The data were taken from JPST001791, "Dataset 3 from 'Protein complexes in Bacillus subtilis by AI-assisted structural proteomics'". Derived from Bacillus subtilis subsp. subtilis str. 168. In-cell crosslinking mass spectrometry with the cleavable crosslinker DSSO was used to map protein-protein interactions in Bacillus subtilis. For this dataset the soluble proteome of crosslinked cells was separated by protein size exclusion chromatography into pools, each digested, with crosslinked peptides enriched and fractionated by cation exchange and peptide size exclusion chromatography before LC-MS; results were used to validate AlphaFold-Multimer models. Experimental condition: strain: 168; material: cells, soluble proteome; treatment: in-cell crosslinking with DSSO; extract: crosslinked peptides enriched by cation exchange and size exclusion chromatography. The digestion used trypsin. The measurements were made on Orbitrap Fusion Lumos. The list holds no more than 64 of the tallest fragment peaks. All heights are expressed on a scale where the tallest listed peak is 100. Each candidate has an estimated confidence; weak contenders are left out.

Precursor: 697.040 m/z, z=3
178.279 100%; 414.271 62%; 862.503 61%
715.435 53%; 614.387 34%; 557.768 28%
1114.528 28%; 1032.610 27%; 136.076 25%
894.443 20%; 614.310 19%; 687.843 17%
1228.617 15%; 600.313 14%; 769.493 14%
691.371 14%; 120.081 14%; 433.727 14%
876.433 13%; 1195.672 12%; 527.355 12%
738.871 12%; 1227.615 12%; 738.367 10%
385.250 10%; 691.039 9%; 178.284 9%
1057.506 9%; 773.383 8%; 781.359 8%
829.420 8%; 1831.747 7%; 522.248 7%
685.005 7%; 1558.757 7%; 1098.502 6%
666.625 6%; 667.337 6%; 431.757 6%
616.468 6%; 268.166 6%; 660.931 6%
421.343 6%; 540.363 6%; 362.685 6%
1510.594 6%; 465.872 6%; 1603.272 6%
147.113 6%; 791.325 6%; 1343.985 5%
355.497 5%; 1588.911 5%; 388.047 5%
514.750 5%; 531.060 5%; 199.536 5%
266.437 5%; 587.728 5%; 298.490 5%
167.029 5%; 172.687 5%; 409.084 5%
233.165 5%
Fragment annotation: 120.081 = immonium F, 136.076 = immonium Y, 147.113 = y1, 268.166 = int. IPG, 414.271 = y4, 431.757 = y8++, 527.355 = y5, 557.768 = b11++, 614.310 = b12++, 614.387 = y6, 687.843 = b13++, 691.039 = parent-H2O+++, 691.371 = parent-NH3+++, 715.435 = y7, 738.367 = b14++, 738.871 = b14++ M+1, 781.359 = b8, 829.420 = b16-H2O++, 862.503 = y8, 876.433 = b9-H2O, 894.443 = b9, 1032.610 = y10, 1057.506 = b10, 1114.528 = b11, 1195.672 = y11, 1227.615 = b12, 1228.617 = b12 M+1
Candidate: AAAQHSQSLYGLFTSIPGLK
ID confidence: 0.99
Runners-up: none found
Share of listed intensity explained: 61%
Bonds covered: 10 of 19
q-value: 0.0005
Measured neutral mass: 2088.098 Da